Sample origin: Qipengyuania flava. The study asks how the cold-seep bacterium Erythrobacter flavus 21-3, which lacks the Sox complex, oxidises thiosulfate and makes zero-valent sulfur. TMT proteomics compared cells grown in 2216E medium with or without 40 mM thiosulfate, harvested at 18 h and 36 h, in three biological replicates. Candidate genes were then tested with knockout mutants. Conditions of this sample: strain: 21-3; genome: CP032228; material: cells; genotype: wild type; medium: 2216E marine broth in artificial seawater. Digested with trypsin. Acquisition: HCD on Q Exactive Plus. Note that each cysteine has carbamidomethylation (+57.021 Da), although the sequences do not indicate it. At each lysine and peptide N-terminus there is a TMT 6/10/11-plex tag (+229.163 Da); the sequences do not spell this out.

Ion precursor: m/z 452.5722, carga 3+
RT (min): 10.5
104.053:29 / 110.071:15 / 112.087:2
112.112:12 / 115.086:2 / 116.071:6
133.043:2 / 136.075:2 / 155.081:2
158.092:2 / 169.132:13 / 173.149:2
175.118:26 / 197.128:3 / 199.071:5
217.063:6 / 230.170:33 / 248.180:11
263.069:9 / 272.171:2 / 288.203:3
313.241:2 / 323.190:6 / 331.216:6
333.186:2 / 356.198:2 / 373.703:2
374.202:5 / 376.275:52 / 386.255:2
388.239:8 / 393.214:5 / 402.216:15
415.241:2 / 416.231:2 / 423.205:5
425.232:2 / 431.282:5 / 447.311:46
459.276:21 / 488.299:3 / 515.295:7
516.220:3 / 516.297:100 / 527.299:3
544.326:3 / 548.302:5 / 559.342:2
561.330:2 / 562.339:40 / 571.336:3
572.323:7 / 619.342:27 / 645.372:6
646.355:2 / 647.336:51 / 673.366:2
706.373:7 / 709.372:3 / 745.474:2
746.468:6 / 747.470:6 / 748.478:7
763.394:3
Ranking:
- TGAGMM(+15.99)DAK - 0.99
Molecular formula: C50[13C]8H100N12[15N]2O18S2
Calculated monoisotopic mass: 1354.6991 Da
Matched intensity: 65%
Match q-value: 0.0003
Protein: Elongation factor Ts (tsf, A0A5P6NBB8)
Protein positions: 16-24
Ions assigned: immonium M 104.053; whole tag 230.170; M(+15.99)D internal 263.069; b1 331.216; y1 376.275; b2 388.239; a3 431.282; y2 447.311; b3 459.276; a4 488.299; b4 516.297; y3-H2O 544.326; y3 562.339; a5 619.342; y4-CH4SO 645.372; b5 647.336; y4 709.372